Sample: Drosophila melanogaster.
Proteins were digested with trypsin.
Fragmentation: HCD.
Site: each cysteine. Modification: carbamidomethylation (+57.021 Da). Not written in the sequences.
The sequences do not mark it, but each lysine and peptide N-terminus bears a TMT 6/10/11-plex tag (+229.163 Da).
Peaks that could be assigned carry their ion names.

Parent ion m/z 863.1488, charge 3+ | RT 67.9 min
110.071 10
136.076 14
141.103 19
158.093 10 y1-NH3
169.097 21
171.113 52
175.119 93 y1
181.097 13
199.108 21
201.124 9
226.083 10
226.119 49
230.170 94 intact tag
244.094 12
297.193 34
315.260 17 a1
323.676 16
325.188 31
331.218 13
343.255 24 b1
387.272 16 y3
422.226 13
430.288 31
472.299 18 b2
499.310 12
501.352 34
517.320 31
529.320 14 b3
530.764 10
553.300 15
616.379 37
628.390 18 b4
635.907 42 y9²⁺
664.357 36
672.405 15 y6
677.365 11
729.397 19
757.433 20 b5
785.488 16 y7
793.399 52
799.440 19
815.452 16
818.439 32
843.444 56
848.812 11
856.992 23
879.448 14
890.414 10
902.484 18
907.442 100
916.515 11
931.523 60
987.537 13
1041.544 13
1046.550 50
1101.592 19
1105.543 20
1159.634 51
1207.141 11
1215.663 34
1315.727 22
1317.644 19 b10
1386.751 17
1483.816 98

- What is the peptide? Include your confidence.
  LEGVETTNEDQKLGVEIVR, 99%

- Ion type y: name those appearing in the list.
  y1, y3, y6, y7 and y9.